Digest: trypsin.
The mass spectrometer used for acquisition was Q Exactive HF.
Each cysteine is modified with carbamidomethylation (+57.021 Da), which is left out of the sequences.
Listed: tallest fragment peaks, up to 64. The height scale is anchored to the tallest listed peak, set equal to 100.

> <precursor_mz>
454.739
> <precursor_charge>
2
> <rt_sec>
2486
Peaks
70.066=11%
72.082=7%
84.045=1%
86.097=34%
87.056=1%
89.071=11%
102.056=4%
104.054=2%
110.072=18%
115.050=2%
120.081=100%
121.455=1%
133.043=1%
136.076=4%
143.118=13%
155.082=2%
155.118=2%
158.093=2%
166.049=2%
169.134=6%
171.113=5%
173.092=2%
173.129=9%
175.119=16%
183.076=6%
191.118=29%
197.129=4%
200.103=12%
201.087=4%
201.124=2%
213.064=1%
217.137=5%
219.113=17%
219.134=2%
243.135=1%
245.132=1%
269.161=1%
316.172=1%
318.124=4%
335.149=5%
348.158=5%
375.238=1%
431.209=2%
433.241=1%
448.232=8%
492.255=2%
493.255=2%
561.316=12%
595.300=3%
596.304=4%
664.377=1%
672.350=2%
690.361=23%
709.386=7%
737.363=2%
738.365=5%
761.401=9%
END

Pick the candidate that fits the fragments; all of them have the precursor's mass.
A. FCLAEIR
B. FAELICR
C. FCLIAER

The answer is B. b and y ions that find a matching peak: 2 for A, 8 for B and 2 for C.

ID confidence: very high
Peak annotations: 120.081 [Imm-F]; 86.097 [Imm-L/I]; 191.118 [a2]; 690.361 [y5]; 219.113 [b2]; 175.119 [y1]; 561.316 [y4]; 761.401 [y6]; 448.232 [y3]; 183.076 [int(AE-H2O)]; 335.149 [y2]; 348.158 [b3]; 201.087 [int(AE)]; 102.056 [Imm-E]; 318.124 [y2-NH3]; 173.092 [int(AE-CO)]; 672.350 [y5-H2O]; 158.093 [y1-NH3]; 431.209 [y3-NH3]; 243.135 [int(EL)]; 133.043 [Imm-C(cam)]; 84.045 [Imm-E-H2O]